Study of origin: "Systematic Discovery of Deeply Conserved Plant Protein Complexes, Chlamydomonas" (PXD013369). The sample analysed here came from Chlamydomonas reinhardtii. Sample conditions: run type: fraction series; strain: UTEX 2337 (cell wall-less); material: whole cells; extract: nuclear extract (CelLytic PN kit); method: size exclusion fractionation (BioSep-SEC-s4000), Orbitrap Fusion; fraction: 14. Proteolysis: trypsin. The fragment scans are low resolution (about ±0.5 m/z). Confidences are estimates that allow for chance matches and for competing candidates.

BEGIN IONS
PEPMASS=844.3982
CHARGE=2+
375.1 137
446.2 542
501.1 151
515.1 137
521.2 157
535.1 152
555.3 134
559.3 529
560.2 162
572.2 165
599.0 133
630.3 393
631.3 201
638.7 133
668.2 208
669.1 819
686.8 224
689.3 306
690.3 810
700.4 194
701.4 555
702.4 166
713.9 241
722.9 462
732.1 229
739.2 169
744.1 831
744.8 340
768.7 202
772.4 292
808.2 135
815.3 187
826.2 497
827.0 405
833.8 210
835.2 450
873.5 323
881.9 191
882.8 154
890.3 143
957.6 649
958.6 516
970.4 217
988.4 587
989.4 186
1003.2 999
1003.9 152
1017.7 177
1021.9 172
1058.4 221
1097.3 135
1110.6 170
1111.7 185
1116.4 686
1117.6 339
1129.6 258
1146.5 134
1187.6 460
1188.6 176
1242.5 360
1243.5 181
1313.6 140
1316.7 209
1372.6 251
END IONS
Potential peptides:
  NEQEAQDTAAALAEAR, secure, 99%
Modified residues: none; Precursor mass error: +0.6 ppm; Bonds covered: 12 of 15; From protein: Uncharacterized protein (CHLRE_10g423800v5, A8ICD8); Residues: 625-640; Precursor neutral mass: 1686.782 Da; Order not fixed by the main ion series: N1-E2, E14-R16
Interpreted peaks:
mz,ion
1116.4,y11
988.4,y10
701.4,y7
446.2,y4
559.3,y5
722.9,y14^2+
1187.6,y12
835.2,precursor-H2O^2+
630.3,y6
1242.5,b12
1117.6,y11 M+1
873.5,y9
772.4,y8
1129.6,b11
1058.4,b10
970.4,y10-H2O or b9-NH3
1316.7,y13
631.3,y6 M+1
700.4,b6
815.3,b7
989.4,y10 M+1
1243.5,b12 M+1
1188.6,y12 M+1
702.4,y7 M+1
572.2,b5
560.2,y5 M+1
501.1,b4
1313.6,b13
375.1,y3
555.3,b5-NH3